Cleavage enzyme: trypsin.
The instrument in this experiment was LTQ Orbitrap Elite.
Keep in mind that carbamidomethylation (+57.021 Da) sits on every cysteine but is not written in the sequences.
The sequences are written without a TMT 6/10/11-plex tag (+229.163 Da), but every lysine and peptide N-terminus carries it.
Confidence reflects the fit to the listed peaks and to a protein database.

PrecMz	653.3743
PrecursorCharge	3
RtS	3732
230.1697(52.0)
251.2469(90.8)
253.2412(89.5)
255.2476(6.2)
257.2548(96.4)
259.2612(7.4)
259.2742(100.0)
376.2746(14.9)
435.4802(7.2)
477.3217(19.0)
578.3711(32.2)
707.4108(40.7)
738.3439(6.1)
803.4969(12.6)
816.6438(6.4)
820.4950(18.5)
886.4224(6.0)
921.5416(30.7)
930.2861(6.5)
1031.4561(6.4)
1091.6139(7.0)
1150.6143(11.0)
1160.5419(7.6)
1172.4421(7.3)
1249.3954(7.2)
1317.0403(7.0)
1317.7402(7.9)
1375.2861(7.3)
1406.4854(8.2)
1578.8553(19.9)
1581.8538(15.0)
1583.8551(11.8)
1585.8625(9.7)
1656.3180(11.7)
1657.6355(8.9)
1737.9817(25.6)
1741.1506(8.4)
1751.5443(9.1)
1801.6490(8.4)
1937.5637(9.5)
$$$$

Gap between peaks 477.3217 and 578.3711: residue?
The observed gap, 101.0494, agrees with the residue mass of threonine (T), 101.0477.

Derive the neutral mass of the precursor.
The m/z less the proton mass (1.00728), all multiplied by 3, is 1957.101 Da.

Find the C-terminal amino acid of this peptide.
Lysine, written K.

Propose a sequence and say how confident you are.
SKEM(+15.99)STIETTK
ID confidence: 99%

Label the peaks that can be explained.
whole tag = 230.1697 | y1 = 376.2746 | y2 = 477.3217 | y3 = 578.3711 | y4 = 707.4108 | b3 = 803.4969 | y5 = 820.4950 | y6 = 921.5416 | y8-CH4SO = 1091.6139

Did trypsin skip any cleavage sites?
1, on the C-terminal side of K2.

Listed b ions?
b3.

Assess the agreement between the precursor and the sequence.
theoretical_mz=653.3743; error=0.0 ppm.

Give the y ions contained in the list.
y1, y2, y3, y4, y5 and y6.